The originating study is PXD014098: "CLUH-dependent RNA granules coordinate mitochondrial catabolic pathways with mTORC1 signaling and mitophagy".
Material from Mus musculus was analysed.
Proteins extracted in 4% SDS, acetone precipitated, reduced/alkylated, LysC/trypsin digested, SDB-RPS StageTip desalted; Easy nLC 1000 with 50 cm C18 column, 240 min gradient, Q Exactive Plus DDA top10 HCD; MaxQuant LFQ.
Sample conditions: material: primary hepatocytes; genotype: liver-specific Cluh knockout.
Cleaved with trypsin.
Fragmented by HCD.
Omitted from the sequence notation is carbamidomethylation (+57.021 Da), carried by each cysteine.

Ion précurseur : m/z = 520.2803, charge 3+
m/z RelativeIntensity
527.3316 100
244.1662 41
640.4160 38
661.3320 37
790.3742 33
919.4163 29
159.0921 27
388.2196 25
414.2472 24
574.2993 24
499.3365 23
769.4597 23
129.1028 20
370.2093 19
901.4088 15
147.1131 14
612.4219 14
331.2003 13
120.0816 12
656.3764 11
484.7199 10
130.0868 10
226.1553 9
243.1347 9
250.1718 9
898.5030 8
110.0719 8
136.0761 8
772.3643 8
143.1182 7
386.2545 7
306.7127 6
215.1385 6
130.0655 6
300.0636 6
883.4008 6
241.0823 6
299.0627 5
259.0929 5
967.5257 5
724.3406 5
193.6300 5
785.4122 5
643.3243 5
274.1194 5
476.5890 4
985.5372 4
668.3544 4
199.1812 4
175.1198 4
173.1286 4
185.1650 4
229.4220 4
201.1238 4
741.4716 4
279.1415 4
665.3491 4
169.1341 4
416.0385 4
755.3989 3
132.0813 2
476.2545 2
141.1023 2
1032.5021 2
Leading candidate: GRTVIIEQ[+0.9840]SWGSPK (0.99)
Precursor mass error: +2.5 ppm; Source protein: 60 kDa heat shock protein, mitochondrial (Hspd1, P63038); Observed mass: 1557.819 Da; Residues the ladder does not order: G1-V4
What each peak is: 129.1028 (y1-H2O), 130.0868 (y1-NH3), 147.1131 (y1), 159.0921 (Imm-W), 173.1286 (int. TV-CO), 201.1238 (int. TV), 215.1385 (int. IE-CO), 226.1553 (y2-H2O), 241.0823 (int. EQ[+0.9840]-H2O), 243.1347 (int. IE), 244.1662 (y2), 259.0929 (int. EQ[+0.9840]), 274.1194 (int. SW), 279.1415 (y5-NH3^2+), 331.2003 (y3), 370.2093 (y4-H2O), 386.2545 (a4), 388.2196 (y4), 414.2472 (b4), 499.3365 (a5), 527.3316 (b5), 574.2993 (y5), 612.4219 (a6), 640.4160 (b6), 643.3243 (y6-H2O), 661.3320 (y6), 769.4597 (b7), 772.3643 (y7-H2O), 790.3742 (y7), 898.5030 (b8), 901.4088 (y8-H2O), 919.4163 (y8), 967.5257 (b9-H2O), 985.5372 (b9), 1032.5021 (y9)